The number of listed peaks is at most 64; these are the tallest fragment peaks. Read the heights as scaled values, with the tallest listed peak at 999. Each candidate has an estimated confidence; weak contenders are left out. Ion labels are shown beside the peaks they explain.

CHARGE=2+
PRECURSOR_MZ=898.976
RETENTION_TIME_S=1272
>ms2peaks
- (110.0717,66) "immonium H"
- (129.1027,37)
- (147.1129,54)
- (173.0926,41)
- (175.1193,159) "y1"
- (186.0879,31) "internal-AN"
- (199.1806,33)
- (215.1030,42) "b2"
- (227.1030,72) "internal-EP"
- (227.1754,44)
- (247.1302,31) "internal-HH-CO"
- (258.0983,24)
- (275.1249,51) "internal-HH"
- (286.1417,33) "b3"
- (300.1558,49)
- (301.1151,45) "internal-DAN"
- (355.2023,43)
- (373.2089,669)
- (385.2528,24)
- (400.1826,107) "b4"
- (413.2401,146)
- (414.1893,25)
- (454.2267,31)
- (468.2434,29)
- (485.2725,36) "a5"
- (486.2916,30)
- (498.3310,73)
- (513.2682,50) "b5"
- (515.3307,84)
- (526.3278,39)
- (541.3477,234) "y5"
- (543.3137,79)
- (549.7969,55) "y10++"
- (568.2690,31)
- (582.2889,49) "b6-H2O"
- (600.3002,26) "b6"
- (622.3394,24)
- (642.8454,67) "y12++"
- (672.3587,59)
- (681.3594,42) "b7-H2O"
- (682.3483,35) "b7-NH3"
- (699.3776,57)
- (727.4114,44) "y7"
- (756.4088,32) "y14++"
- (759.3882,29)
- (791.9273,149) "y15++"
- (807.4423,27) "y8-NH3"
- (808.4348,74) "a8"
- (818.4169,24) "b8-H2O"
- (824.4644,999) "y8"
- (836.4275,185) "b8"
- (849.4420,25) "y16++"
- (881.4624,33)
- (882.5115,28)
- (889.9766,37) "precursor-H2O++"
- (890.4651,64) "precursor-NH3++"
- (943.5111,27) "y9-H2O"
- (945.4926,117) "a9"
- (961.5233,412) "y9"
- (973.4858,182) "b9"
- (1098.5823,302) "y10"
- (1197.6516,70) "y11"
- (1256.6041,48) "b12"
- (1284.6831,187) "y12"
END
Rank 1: VDANISVHHPGEPLGVR
Match confidence: 0.99
Modifications: none | Monoisotopic mass: 1795.9329 Da | Explained intensity: 70% | Cleavages seen: 12 of 16 | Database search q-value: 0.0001 | Species: Homo sapiens

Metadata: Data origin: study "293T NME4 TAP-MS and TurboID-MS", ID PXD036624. Sample source (organism): Homo sapiens. The protease here was trypsin. Spectra were acquired by HCD fragmentation; the instrument was Q Exactive HF.